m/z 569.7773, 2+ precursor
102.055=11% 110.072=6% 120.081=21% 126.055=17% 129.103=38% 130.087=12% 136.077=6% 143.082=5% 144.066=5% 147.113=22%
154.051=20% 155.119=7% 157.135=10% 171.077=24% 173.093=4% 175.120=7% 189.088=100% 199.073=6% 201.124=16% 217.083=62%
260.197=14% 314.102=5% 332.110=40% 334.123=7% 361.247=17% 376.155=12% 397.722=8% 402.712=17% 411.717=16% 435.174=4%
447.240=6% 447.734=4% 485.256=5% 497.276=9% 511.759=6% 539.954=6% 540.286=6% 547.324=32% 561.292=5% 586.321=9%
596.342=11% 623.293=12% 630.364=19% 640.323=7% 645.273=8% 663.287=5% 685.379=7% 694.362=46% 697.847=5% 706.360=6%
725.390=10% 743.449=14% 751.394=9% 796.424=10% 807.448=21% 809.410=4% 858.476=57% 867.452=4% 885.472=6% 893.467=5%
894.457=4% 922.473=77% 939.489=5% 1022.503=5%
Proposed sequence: SEDIM(ox)WTIK (0.95)
Calculated mass: 1137.5376 Da; Precursor mass error: +2.1 ppm; Bond coverage: 7 of 8; Peptide ends: one end was not made by the enzyme
Annotated peaks:
147.113 y1
260.197 y2
361.247 y3
547.324 y4
694.362 y5
807.448 y6
922.473 y7
217.083 b2
332.110 b3
129.103 y1-18
130.087 y1-17
630.364 y5-64
743.449 y6-64
858.476 y7-64
199.073 b2-18
314.102 b3-18
189.088 a2
334.123 int M(ox)W
376.155 int DIM(ox)
435.174 int M(ox)WT
102.055 imm(E)

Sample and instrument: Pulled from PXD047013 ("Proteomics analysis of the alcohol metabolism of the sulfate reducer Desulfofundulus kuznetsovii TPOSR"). Sample source (organism): Desulfofundulus sp. TPOSR. The peptides come from proteins digested with trypsin. Acquired on Orbitrap Exploris 480 with HCD.